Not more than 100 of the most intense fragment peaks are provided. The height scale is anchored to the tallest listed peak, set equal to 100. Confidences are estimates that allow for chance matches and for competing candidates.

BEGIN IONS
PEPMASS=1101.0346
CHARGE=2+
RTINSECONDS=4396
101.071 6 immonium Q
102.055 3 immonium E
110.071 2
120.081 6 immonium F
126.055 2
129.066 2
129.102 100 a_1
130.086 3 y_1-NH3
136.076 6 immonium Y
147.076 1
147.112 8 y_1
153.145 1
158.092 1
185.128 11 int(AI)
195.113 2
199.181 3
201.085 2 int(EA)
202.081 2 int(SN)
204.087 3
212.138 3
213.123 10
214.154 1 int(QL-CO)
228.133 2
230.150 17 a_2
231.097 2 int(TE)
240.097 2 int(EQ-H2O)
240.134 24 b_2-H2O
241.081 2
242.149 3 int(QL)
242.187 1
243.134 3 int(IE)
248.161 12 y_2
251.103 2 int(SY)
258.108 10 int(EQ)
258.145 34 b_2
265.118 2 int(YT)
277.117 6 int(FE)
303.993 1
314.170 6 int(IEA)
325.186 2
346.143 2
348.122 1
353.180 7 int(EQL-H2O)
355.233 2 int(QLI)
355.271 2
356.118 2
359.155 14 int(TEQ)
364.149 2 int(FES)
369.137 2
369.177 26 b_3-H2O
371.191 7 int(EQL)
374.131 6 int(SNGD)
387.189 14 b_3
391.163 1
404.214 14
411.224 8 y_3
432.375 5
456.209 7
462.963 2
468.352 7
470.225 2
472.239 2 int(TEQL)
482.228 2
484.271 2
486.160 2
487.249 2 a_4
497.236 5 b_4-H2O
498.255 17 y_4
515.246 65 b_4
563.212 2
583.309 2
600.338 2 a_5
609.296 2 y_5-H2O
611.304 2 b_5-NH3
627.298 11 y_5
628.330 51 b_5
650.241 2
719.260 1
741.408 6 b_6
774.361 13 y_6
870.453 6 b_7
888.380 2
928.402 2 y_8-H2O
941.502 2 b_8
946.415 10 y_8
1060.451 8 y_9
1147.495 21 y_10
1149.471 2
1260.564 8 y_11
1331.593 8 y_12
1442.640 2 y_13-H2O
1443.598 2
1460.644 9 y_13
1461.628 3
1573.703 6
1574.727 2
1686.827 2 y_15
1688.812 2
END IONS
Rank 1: [Carbamidomethyl]-VTEQLIEAISNGDFESYTK - 75%

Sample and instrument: In terms of species, the sample is from Mus musculus. Digestion enzyme: trypsin. Note that the instrument was Q Exactive.